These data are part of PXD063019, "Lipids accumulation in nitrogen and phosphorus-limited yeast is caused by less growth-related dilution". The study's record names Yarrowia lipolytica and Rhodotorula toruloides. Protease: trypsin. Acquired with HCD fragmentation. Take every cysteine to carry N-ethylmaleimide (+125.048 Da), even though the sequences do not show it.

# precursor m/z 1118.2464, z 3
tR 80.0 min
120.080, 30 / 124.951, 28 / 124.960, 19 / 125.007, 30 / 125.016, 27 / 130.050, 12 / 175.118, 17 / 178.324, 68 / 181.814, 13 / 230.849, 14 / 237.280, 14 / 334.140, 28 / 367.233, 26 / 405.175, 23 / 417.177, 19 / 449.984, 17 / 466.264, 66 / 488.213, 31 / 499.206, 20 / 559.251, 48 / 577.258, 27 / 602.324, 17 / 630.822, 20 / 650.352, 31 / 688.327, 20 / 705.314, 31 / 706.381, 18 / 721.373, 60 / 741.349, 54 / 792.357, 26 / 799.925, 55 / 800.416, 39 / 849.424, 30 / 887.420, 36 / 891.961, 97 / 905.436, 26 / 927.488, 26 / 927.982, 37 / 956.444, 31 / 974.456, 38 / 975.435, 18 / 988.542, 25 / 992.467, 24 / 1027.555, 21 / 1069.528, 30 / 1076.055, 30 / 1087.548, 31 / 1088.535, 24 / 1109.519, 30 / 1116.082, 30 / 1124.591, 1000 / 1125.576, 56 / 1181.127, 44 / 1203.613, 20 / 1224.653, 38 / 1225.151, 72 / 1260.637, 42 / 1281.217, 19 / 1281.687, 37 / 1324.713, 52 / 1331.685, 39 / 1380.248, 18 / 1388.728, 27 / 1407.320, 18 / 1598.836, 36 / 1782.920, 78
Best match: ADFATAQSLSLPPSLAPSPGLAGPSGLGAPNPHTR - high, 99%
Mods: none; Formula: C148H234N42O47; Calculated monoisotopic mass: 3351.7212 Da; Cleavages seen: 19 of 34; Residues the ladder does not order: A1-F3, T5-A6, S14-L15, P17-S18, P19-L21, P24-L27, G28-A29, P30-T34
Labelled peaks:
y1: 175.118
y6: 721.373
y8: 849.424
y12: 1203.613
y12 2+: 602.324
y13: 1260.637
y13 2+: 630.822
y14: 1331.685
y17: 1598.836
y17 2+: 799.925
y19: 1782.920
y19 2+: 891.961
y20 2+: 927.488
y22 2+: 1027.555
y23 2+: 1076.055
y24 2+: 1124.591
y25 2+: 1181.127
y26 2+: 1224.653
y27 2+: 1281.217
y28 2+: 1324.713
y29 2+: 1388.728
b3: 334.140
b4: 405.175
b6: 577.258
b7: 705.314
b8: 792.357
b9: 905.436
b10: 992.467
y24-NH3 2+: 1116.082
y29-NH3 2+: 1380.248
b5-H2O: 488.213
b6-H2O: 559.251
b9-H2O: 887.420
b10-H2O: 974.456
b10-NH3: 975.435
b11-H2O: 1087.548
b11-NH3: 1088.535
internal-PPSLA: 466.264
immonium F: 120.080
y20 2+ isotope: 927.982
y26 2+ isotope: 1225.151